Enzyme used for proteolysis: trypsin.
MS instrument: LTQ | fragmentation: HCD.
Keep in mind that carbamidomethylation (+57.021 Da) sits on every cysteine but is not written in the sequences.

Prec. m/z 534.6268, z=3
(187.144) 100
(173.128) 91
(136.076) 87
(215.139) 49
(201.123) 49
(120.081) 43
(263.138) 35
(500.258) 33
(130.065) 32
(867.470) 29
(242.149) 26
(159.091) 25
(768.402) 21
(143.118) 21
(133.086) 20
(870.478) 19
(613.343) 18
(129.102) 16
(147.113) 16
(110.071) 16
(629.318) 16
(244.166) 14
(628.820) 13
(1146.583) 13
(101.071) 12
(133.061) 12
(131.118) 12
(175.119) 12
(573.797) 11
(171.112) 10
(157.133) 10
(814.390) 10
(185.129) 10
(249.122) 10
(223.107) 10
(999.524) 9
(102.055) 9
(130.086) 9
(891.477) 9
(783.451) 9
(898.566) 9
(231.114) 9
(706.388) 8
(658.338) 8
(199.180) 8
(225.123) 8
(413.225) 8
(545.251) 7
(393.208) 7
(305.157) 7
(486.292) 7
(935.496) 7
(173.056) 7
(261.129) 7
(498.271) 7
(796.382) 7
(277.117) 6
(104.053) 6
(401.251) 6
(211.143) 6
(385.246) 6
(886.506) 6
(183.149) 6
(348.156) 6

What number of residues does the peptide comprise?
Its length is 14 residues.

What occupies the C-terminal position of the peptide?
R = arginine.

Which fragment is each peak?
y1 +R = 175.12, y3 +HT = 413.23, y4 +S = 500.26, y5 +I = 613.34, y7 +GL = 783.45, y8 +S = 870.48, y9 +E = 999.52, y10 +F = 1146.58, y10++ = 573.80, b2 +TL = 215.14, y11-H2O++ = 628.82, y11-NH3++ = 629.32, a2 = 187.14, imm. Q = 101.07, imm. E = 102.06, imm. H = 110.07, imm. F = 120.08

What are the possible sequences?
* TLLQFESGLISHTR (confidence 99%)

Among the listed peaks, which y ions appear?
y1, y3, y4, y5, y7, y8, y9 and y10.

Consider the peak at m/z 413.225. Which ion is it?
That's y3 at m/z 413.225, in other words the last 3 residues (HTR), charge 1+.